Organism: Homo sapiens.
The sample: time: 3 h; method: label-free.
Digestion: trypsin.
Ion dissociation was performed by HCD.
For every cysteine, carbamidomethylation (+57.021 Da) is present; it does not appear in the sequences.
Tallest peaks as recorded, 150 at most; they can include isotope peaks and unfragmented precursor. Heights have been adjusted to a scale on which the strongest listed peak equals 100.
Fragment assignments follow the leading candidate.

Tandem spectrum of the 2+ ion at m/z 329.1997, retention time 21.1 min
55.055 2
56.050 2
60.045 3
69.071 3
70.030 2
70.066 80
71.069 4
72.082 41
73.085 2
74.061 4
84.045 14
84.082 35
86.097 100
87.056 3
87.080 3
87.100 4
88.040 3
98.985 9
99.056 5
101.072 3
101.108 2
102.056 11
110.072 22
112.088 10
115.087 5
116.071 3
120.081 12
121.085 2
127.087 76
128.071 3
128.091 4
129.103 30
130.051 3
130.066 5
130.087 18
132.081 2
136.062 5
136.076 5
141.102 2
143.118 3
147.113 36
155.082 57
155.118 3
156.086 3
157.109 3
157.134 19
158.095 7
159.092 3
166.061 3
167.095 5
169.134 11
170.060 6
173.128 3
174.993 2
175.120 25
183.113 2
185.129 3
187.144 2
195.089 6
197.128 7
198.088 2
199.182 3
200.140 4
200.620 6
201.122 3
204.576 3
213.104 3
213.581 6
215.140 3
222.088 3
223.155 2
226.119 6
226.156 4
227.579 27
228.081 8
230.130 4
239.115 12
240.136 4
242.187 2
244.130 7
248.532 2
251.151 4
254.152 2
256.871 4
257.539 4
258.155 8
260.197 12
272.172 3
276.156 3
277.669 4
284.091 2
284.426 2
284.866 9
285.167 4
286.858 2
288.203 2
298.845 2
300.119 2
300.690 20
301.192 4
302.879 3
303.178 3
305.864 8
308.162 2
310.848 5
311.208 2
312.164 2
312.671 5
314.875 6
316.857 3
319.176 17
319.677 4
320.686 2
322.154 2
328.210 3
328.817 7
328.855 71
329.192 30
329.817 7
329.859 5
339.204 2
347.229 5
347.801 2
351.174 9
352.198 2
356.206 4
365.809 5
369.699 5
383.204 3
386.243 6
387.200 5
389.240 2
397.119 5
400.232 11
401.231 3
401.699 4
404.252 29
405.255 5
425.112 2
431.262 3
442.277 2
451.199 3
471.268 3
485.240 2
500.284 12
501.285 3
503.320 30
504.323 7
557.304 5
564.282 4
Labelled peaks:
m/z 86.097: imm(L/I)
m/z 70.066: imm(P)
m/z 127.087: a2
m/z 155.082: b2
m/z 72.082: imm(V)
m/z 147.113: y1
m/z 84.082: imm(K-NH3)
m/z 129.103: y1-H2O
m/z 503.320: y5
m/z 404.252: y4
m/z 300.690: y6²⁺
m/z 130.087: y1-NH3
m/z 260.197: y2
m/z 169.134: internal PV-CO
m/z 504.323: y5 isotope
m/z 244.130: internal VGS
m/z 197.128: internal PV
m/z 386.243: y4-H2O
m/z 226.119: internal VGS-H2O
m/z 347.229: y3
m/z 405.255: y4 isotope
m/z 226.156: a3
m/z 87.100: imm(L/I) isotope
m/z 301.192: y6²⁺ isotope
m/z 128.091: a2 isotope
m/z 71.069: imm(P) isotope
m/z 173.128: internal SL-CO
m/z 201.122: internal SL
m/z 60.045: imm(S)
m/z 156.086: b2 isotope
m/z 101.108: imm(K)
m/z 254.152: b3
m/z 73.085: imm(V) isotope
m/z 320.686: p-NH3²⁺
m/z 183.113: internal SL-H2O
m/z 242.187: y2-H2O
Call: GPVGSLK, probability 0.99
Elemental formula: C29H52N8O9
Calculated monoisotopic mass: 656.3857 Da
Bond coverage: 6 of 6
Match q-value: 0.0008
Protein's organism: Homo sapiens
Residues the ladder does not order: none